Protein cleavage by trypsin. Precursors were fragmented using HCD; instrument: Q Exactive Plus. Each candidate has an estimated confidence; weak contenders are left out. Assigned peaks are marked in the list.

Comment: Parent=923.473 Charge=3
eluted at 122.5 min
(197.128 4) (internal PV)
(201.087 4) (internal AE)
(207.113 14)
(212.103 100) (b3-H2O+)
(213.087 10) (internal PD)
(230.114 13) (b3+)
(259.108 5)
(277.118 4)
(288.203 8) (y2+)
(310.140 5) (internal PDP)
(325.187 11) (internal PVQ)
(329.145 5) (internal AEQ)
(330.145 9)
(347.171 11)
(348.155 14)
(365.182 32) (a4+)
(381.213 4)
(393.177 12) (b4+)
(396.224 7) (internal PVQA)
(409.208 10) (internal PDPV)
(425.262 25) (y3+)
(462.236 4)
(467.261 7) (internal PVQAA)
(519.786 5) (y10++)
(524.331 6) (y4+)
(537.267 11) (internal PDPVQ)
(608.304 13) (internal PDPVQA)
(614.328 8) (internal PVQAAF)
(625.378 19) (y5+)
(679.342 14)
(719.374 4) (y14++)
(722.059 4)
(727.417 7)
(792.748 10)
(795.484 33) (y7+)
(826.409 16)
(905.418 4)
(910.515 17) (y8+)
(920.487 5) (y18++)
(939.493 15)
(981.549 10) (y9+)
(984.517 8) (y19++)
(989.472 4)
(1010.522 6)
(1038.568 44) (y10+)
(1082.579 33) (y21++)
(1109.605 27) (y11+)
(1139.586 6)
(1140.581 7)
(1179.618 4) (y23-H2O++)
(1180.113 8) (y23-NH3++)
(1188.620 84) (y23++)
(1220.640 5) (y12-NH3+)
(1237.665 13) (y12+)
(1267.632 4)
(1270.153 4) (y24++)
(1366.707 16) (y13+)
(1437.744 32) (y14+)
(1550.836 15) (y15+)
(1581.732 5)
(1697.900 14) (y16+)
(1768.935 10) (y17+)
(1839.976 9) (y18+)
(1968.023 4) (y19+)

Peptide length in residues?
It has 27 residues.

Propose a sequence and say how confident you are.
GTAYPDPVQAAFIAEQAGADGITVHLR
Estimated probability: 0.99

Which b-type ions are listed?
b3 and b4.

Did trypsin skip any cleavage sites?
Count: 0.

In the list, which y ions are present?
y2, y3, y4, y5, y7, y8, y9, y10, y11, y12, y13, y14, y15, y16, y17, y18, y19, y21, y23 and y24.

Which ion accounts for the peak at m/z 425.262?
The identity of the m/z 425.262 peak is y3+: the last 3 residues (HLR), charge 1+.